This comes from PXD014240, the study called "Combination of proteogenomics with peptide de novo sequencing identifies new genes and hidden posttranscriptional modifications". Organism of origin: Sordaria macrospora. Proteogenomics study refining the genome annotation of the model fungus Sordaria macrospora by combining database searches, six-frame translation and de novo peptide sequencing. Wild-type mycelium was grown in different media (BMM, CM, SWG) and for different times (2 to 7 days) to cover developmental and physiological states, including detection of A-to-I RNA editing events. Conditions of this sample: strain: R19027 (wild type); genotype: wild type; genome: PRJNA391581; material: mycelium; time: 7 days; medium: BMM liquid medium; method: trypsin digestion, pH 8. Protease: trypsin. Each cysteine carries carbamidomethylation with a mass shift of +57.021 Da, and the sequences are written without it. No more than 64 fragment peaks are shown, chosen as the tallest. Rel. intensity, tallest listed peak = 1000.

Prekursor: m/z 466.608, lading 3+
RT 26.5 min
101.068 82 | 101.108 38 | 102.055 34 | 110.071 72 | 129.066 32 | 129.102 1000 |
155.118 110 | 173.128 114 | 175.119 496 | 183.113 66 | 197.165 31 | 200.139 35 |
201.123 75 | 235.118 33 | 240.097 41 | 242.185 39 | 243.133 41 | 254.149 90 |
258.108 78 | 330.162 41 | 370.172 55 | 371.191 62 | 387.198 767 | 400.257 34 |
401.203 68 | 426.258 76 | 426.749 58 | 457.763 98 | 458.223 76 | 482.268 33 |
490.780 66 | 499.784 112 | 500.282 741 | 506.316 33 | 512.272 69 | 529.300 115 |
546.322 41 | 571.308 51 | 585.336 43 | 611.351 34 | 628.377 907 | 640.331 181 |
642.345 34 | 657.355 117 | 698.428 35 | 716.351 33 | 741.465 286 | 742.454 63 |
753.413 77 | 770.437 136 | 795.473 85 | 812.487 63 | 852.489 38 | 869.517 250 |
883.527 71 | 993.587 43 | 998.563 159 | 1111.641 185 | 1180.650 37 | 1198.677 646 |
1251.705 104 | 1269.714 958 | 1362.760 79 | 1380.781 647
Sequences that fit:
#1 KASLEQIKLPDR (confident)
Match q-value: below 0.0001
Peak annotations: 101.108: a1; 102.055: E immonium; 173.128: internal SL-CO; 175.119: y1; 183.113: b2-NH3; 200.139: b2; 201.123: internal SL; 240.097: internal EQ-H2O; 242.185: internal IK; 243.133: internal LE; 258.108: internal EQ; 370.172: y3-NH3; 371.191: internal LEQ; 387.198: y3; 400.257: b4; 401.203: internal ASLE; 426.258: y7-H2O^2; 426.749: y7-NH3^2; 458.223: internal SLEQ; 482.268: y4-H2O; 490.780: y8-H2O^2; 499.784: y8^2; 500.282: y4; 506.316: b9^2; 512.272: b5-NH3; 529.300: b5; 546.322: b10-NH3^2; 611.351: y5-NH3; 628.377: y5; 640.331: b6-NH3; 657.355: b6; 741.465: y6; 753.413: b7-NH3; 770.437: b7; 852.489: y7-NH3; 869.517: y7; 998.563: y8; 1111.641: y9; 1198.677: y10; 1251.705: y11-H2O; 1269.714: y11